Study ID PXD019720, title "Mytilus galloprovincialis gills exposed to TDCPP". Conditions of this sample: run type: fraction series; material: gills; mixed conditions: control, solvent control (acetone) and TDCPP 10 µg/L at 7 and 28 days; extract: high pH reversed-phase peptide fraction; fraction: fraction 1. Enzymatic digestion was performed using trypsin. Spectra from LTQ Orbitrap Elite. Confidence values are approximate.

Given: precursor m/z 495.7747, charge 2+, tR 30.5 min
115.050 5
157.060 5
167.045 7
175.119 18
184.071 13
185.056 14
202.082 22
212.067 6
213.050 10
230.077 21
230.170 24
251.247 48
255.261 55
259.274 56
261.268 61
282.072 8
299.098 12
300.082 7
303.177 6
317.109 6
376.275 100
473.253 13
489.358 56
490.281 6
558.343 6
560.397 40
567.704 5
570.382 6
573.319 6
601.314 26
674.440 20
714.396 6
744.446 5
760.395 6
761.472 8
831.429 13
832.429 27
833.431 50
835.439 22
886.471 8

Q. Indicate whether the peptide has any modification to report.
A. Yes, modified as follows: a TMT 6/10/11-plex tag on K7.

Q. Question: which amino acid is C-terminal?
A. That is lysine (K).

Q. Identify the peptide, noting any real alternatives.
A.
- NDSNAIK(+229.16), probability 99%

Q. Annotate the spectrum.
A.
202.082 a2
212.067 b2-H2O
213.050 b2-NH3
230.077 b2
230.170 tag ion
299.098 b3-H2O
300.082 b3-NH3
317.109 b3
376.275 y1
489.358 y2
560.397 y3
674.440 y4
744.446 y5-NH3
761.472 y5

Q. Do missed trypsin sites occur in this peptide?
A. The peptide contains none.

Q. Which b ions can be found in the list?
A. b2 and b3.

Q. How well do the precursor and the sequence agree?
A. With a calculated m/z of 495.7745, the error comes to +0.4 ppm.

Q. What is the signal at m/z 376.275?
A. m/z 376.275 is labelled y1, which refers to the last residue (K), charge 1+.